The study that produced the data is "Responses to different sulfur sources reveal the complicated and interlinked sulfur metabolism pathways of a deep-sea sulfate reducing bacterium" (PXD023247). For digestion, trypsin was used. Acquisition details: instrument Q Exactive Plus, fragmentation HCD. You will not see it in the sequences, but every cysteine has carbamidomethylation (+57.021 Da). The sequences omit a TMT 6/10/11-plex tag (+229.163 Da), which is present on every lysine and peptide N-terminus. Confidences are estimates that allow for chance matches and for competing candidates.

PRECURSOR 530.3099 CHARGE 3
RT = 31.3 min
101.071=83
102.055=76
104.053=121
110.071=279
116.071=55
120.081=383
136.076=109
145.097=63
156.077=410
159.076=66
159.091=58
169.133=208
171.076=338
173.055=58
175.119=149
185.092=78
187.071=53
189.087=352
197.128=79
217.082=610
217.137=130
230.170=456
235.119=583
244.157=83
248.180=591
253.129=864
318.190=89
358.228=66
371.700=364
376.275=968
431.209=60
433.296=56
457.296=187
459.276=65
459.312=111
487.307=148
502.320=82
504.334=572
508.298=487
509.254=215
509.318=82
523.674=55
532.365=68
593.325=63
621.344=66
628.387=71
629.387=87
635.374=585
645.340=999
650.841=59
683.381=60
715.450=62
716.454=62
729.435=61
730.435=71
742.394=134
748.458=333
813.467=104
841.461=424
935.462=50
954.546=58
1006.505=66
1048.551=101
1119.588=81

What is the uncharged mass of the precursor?
By the relation M = (m/z − 1.00728) × 3, M is 1587.908 Da.

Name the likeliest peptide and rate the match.
- AGTADPVIMQK (prob. 0.99)

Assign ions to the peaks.
376.275: y(1); 504.334: y(2); 635.374: y(3); 318.190: y(3)++; 748.458: y(4); 358.228: b(2); 459.276: b(3); 645.340: b(5); 742.394: b(6); 841.461: b(7); 954.546: b(8); 487.307: y(2)-NH3; 244.157: y(2)-NH3++; 813.467: a(7); 101.071: imm(Q); 104.053: imm(M); 230.170: cleaved tag

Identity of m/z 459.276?
Peak m/z 459.276 -> b(3): the first 3 residues (AGT), charge 1+.